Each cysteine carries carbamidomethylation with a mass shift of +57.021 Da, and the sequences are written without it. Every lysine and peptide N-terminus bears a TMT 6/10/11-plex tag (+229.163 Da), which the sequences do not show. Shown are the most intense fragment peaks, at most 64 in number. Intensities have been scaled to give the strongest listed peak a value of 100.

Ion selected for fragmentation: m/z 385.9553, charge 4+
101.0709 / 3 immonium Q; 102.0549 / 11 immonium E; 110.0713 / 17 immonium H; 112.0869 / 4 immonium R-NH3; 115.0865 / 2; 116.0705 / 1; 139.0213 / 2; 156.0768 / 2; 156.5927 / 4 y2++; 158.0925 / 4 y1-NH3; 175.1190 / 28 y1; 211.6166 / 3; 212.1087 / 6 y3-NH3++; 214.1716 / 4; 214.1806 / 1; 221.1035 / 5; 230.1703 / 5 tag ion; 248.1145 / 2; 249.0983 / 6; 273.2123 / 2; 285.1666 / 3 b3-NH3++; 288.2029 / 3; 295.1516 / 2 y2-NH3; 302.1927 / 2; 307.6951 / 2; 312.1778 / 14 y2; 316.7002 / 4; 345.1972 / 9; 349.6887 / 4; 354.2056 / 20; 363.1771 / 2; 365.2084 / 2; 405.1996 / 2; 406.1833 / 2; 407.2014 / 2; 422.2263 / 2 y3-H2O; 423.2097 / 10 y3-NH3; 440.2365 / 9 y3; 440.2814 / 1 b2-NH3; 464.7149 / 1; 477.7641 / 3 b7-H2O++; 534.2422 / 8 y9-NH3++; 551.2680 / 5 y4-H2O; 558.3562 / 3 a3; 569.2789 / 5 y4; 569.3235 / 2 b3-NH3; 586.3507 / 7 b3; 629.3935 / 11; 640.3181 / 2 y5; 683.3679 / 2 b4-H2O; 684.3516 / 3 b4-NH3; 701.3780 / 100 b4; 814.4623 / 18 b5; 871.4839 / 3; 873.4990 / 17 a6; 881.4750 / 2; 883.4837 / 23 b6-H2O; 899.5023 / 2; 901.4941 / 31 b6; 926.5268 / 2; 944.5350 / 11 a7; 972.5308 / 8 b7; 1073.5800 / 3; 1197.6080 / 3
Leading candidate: RAEDLSAEQHR (confidence 99%)
Precursor error: -2.3 ppm
Explained intensity: 77%
Organism: Homo sapiens
Observed mass: 1539.792 Da

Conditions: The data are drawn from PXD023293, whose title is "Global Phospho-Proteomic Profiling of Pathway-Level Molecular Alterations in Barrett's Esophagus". Species of origin: Homo sapiens. The digest was prepared with trypsin. Spectrometer: Q Exactive HF-X. The software merged each recognised isotope cluster into one peak at charge 1.